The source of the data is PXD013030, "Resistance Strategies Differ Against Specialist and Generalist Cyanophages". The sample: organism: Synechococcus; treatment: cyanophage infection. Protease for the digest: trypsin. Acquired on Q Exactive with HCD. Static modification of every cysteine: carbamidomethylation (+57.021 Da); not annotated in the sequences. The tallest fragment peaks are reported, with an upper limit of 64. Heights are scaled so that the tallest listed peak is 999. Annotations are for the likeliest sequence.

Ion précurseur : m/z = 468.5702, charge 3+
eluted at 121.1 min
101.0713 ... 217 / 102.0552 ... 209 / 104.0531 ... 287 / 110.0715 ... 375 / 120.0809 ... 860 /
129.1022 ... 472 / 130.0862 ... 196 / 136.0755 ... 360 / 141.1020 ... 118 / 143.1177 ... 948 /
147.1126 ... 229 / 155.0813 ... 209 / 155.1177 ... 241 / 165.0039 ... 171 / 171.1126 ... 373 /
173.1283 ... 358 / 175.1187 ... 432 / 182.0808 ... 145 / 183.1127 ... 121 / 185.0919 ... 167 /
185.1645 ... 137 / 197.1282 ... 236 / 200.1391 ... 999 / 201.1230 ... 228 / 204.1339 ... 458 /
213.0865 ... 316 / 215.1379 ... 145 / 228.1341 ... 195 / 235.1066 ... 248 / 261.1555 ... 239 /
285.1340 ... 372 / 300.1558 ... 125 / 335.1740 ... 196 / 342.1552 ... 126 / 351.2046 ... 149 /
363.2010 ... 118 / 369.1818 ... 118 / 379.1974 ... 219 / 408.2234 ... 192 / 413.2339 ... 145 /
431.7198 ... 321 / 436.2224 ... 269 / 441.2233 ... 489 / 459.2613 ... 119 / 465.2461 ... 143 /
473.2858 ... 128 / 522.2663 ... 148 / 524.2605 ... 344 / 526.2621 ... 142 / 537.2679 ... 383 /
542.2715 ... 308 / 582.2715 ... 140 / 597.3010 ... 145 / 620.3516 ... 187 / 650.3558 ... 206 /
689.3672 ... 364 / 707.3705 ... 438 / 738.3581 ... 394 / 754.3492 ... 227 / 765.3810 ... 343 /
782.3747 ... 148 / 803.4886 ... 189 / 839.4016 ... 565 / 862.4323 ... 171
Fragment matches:
104.0531	imm M
110.0715	imm H
120.0809	imm F
129.1022	y1-18
130.0862	y1-17
147.1126	y1
204.1339	y2
285.1340	b2
335.1740	y3
342.1552	b3
431.7198	y8^2
436.2224	y4
441.2233	b4
524.2605	b5-18
526.2621	b10-18^2
537.2679	y5
542.2715	b5
650.3558	y6
754.3492	b7
765.3810	y7
862.4323	y8
Match: HFGVTPDLTTMGK
Reliability: confident
Close rivals: none in contention
Mods: none | Chemical formula: C62H98N16O19S | Theoretical neutral mass: 1402.6915 Da | Precursor error: -1.9 ppm | Intensity explained: 38% | Bonds covered: 11 of 12 | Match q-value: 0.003